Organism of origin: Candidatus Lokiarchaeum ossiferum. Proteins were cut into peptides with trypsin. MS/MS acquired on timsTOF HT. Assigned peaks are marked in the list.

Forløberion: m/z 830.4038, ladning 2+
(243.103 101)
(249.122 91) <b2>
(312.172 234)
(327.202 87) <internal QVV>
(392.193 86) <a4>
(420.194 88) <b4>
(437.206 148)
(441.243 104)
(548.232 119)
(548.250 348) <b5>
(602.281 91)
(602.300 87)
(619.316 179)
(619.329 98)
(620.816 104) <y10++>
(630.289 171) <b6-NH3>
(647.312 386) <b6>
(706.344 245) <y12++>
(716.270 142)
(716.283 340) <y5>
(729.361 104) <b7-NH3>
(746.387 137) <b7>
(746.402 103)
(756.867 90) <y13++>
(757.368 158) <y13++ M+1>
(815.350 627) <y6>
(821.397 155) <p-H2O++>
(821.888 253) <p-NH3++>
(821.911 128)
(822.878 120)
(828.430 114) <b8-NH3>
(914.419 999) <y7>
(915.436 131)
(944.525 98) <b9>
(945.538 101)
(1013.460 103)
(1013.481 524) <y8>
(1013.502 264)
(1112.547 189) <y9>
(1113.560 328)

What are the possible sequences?
FTGNQVVVVEC[+57.0215]DHR - very high

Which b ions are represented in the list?
b2, b4, b5, b6, b7 and b9.

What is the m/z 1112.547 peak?
The signal at m/z 1112.547 is annotated y9: the last 9 residues (VVVVECDHR), charge 1+.

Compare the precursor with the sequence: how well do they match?
The m/z should be 830.3990 in theory, so the error is +5.8 ppm.